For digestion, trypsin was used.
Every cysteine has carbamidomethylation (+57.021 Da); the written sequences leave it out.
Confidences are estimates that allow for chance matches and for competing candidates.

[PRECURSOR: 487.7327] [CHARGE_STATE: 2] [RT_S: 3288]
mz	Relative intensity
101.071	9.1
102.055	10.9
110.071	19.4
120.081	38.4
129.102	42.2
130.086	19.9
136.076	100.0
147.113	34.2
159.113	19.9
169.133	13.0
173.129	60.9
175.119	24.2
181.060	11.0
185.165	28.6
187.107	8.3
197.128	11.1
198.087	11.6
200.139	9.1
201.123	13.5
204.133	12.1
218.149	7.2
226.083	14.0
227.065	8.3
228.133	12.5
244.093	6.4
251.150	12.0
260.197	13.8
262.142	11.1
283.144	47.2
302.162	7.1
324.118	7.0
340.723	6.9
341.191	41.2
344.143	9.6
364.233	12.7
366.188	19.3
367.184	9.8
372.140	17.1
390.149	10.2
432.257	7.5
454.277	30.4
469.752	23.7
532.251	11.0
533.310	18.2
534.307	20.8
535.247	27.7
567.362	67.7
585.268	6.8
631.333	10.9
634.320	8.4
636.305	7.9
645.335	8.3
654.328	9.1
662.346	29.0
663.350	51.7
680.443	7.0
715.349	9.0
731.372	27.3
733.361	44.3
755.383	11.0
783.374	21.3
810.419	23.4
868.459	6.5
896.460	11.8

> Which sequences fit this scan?
QDPVSWDK
ID confidence: very strong

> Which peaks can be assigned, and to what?
101.071 a1
129.102 y1-H2O
130.086 y1-NH3
147.113 y1
226.083 b2-H2O
227.065 b2-NH3
244.093 b2
262.142 y2
324.118 b3-NH3
366.188 y6²⁺
535.247 y4
634.320 y5
731.372 y6

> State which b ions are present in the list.
b2.

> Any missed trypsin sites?
There are none.

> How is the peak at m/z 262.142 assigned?
Assignment for m/z 262.142: y2, i.e. the last 2 residues (DK), charge 1+.

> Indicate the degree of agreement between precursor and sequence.
Calculated m/z 487.7325 implies an error of +0.3 ppm.